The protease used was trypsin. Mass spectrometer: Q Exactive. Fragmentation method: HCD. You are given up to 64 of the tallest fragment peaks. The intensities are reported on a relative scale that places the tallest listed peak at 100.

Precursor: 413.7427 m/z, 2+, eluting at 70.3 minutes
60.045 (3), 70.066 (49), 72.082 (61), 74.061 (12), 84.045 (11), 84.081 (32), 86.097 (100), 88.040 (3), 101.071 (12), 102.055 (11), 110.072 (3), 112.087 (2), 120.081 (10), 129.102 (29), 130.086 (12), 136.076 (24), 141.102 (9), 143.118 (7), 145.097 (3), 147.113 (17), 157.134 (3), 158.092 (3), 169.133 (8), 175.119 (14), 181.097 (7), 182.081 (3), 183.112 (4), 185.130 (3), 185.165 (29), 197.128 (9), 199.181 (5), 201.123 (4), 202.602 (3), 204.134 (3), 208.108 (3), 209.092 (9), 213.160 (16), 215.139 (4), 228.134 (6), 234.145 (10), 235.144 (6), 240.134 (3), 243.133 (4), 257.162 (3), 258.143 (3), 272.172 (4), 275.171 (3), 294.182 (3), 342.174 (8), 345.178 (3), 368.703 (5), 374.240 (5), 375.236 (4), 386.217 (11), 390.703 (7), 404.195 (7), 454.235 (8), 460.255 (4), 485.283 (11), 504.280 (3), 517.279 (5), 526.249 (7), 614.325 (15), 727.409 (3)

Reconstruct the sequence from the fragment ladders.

Charge 2+ and m/z 413.7427 put the neutral mass of the precursor at 825.471 Da.

y ions in order from the C-terminus, measured from water plus a proton (19.018):
y1 175.119: +156.101 = R
y 386.217: +211.098 = perhaps N + P (order unknown)
y 485.283: +99.066 = V
y 614.325: +129.042 = E
y 727.409: +113.084 = L/I
Subtracting the last y ion from MH+: 99.07 = V

These steps get as far as VLEV<gap 211.098>R, leaving the gaps open. Each L may be isoleucine.

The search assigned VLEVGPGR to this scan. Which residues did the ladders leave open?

GPG weighs 211.096, for the gap of 211.098.
Its calculated mass is 825.471 Da, and the precursor gives 825.471.

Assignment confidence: 98%
Identified fragments:
- 175.119: y1
- 386.217: y4
- 485.283: y5
- 614.325: y6
- 727.409: y7
- 213.160: b2
- 158.092: y1-NH3
- 185.165: a2
- 215.139: internal LE-CO
- 243.133: internal LE
- 70.066: immonium P
- 72.082: immonium V
- 84.045: immonium E-H2O
- 86.097: immonium L/I
- 102.055: immonium E
- 112.087: immonium R-NH3